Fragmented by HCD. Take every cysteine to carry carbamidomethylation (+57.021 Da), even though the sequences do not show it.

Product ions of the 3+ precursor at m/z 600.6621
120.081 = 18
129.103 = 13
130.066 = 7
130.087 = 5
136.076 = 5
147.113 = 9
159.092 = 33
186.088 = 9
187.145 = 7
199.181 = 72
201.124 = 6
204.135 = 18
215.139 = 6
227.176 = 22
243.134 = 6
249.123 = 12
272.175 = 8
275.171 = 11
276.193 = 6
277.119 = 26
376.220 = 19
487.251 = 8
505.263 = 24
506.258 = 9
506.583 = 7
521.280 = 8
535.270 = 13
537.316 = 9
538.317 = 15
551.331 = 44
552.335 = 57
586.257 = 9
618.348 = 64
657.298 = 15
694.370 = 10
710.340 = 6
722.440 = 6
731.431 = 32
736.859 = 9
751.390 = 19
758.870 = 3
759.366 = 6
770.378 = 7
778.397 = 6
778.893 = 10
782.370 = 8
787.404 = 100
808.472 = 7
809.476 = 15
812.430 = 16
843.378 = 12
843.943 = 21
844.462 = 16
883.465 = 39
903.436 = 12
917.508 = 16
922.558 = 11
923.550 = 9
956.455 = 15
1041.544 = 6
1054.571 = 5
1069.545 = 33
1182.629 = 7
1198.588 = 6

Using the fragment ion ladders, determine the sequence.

The precursor at m/z 600.6621 with charge 3+ has a neutral mass of 1798.964 Da.

y fragments, read from the C-terminus, starting with one water and one proton (19.018):
y1 147.113: +128.095 = K
y2 204.135: +57.022 = G
y3 275.171: +71.036 = A
y4 376.220: +101.049 = T
y5 505.263: +129.043 = E
y6 618.348: +113.085 = L/I
y7 731.431: +113.083 = L/I
y8 917.508: +186.077 = W
Mass difference, last y ion to MH+: 882.46 = a gap of unknown composition

The b series is read from the N-terminus and starts from a proton (1.007):
b2 227.176: +226.169 = perhaps L/I + L/I
b? 812.430: +585.254 = a gap of unknown composition
b? 883.465: +71.035 = A
b? 1069.545: +186.080 = W
b? 1182.629: +113.084 = L/I

The steps fix <226.169><585.254>AWLLETAGK, where a mass stands for residues that they leave open. L = Leu or Ile.

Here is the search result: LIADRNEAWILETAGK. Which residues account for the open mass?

226.169 Da is LI, whose residues add up to 226.168.
585.254 Da is ADRNE, whose residues add up to 585.251.
The whole peptide comes to 1798.958 Da, against 1798.964 measured.

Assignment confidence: very strong, 99%
Annotation: y1 (147.113); y2 (204.135); y3 (275.171); y4 (376.220); y5 (505.263); y6 (618.348); y7 (731.431); y8 (917.508); y12++ (694.370); y14++ (787.404); y15++ (843.943); b2 (227.176); b7 (812.430); b8 (883.465); b9 (1069.545); b10 (1182.629); y1-H2O (129.103); y1-NH3 (130.087); y5-H2O (487.251); y14-H2O++ (778.397); y14-NH3++ (778.893); b5-H2O (551.331); a2 (199.181); a9 (1041.544); int LE-CO (215.139); int LE (243.134); imm W (159.092)